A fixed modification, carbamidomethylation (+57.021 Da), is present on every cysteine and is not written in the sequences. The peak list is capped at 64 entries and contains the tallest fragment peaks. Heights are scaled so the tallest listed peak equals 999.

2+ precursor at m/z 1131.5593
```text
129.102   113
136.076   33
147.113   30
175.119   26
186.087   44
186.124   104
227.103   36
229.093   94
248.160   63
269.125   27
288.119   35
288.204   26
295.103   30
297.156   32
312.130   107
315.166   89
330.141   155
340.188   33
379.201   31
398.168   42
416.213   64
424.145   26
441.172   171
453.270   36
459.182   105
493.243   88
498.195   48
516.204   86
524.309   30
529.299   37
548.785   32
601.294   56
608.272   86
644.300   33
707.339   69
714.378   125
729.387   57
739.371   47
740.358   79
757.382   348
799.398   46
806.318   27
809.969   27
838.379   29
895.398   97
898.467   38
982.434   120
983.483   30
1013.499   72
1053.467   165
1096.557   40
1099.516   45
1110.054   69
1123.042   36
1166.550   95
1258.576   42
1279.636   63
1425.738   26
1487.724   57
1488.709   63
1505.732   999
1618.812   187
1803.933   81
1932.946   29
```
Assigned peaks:
y1: 147.113
y2: 248.160
y3: 379.201
y4: 493.243
y5: 608.272
y6: 707.339
y7: 838.379
y8: 895.398
y9: 982.434
y10: 1053.467
y11: 1166.550
y12: 1279.636
y14: 1505.732
y15: 1618.812
y17: 1803.933
b2: 229.093
b3: 330.141
b4: 459.182
b5: 516.204
b6: 644.300
b7: 757.382
b9: 983.483
b10: 1096.557
b10^2: 548.785
y1-H2O: 129.102
y14-H2O: 1487.724
y14-NH3: 1488.709
b3-H2O: 312.130
b4-H2O: 441.172
b5-H2O: 498.195
b7-H2O: 739.371
b7-NH3: 740.358
a7: 729.387
p-NH3^2: 1123.042
int. GK: 186.124
int. PE: 227.103
int. TEG: 288.119
int. EGK-H2O: 297.156
int. EGK: 315.166
int. IPE: 340.188
int. TEGK: 416.213
int. IPEL: 453.270
int. PELLA: 524.309
Match: (carb)-GQTEGKIPELLASGMVDNMTK (confidence 99%)
Modified residues: carbamylation on the N-terminus | Formula: C94H160N26O34S2 | Precursor mass error: +0.4 ppm | Explained intensity: 83% | Bonds covered: 18 of 20 | Protein: Leukocyte elastase inhibitor (SERPINB1, P30740) | Residues: 138-158 | Protein's organism: Homo sapiens | Residues whose order the peaks leave open: G1-Q2, P8-E9

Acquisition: The sample was prepared from Homo sapiens. Peptides were produced with trypsin as the protease. Fragmented by HCD.